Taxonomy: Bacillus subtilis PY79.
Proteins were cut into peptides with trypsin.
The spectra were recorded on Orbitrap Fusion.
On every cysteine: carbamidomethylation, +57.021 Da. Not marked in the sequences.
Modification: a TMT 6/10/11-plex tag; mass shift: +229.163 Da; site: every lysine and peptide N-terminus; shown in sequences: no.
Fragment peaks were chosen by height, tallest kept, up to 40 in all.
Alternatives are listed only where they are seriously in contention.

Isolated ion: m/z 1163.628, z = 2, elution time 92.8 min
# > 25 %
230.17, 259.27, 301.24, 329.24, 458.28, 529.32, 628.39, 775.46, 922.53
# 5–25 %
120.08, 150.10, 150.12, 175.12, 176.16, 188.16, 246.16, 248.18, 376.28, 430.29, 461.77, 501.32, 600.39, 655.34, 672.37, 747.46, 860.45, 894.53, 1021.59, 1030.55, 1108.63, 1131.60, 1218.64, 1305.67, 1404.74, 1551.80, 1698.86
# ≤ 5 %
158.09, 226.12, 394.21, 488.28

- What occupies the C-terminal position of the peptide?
  Arginine [R].

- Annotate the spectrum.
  {"175.12": "y1", "246.16": "y2", "488.28": "y4", "672.37": "y6", "860.45": "y8", "1030.55": "y10", "1131.60": "y11", "1218.64": "y12", "1305.67": "y13", "1404.74": "y14", "1551.80": "y15", "1698.86": "y16", "329.24": "b1", "458.28": "b2", "529.32": "b3", "628.39": "b4", "775.46": "b5", "922.53": "b6", "1021.59": "b7", "1108.63": "b8", "158.09": "y1-17", "655.34": "y6-17", "301.24": "a1", "430.29": "a2", "501.32": "a3", "600.39": "a4", "747.46": "a5", "894.53": "a6", "394.21": "internal VFF", "120.08": "immonium F", "230.17": "cleaved tag"}

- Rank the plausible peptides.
  * VEAVFFVSSTGLSTPSIEAR (99%)

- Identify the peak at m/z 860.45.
  m/z: 860.45 | Ion: y8 | Description: the last 8 residues (STPSIEAR), charge 1+

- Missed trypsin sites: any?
  Zero missed sites.

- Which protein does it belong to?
  Putative chalcone synthase (bcsA, P54157), residues 104 to 123; the same sequence is also encoded elsewhere (other genes: 1).

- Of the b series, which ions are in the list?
  b1, b2, b3, b4, b5, b6, b7 and b8.